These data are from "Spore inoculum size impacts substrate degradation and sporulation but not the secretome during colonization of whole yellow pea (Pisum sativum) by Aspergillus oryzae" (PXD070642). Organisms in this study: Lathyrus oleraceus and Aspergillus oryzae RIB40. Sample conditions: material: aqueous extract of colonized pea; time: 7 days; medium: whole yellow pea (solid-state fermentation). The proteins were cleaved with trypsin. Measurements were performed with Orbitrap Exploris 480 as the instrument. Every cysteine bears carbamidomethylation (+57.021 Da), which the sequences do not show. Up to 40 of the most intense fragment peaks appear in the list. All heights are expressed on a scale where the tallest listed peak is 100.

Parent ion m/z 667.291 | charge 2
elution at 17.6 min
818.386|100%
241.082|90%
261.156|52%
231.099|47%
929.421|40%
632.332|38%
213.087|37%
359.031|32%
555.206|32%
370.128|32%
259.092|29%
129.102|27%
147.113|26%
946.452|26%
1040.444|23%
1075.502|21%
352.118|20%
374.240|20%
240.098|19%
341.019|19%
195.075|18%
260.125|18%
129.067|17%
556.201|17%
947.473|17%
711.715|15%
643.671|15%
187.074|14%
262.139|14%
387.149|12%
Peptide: EEEQGEEEINK, 99%
Modified residues: none
Chemical formula: C53H84N14O26
Calculated monoisotopic mass: 1332.5681 Da
Intensity explained: 68%
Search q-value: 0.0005
Neutral mass: 1332.567 Da
Residues the ladder does not order: G5-E6
Ions assigned: {"y1": 147.113, "y2": 261.156, "y3": 374.240, "y5": 632.332, "y7": 818.386, "y8": 946.452, "y9": 1075.502, "b2": 259.092, "y1-H2O": 129.102, "y8-NH3": 929.421, "b2-H2O": 241.082, "b3-H2O": 370.128, "b5-H2O": 555.206, "a2": 231.099, "int(GE)": 187.074, "int(EEQ)": 387.149}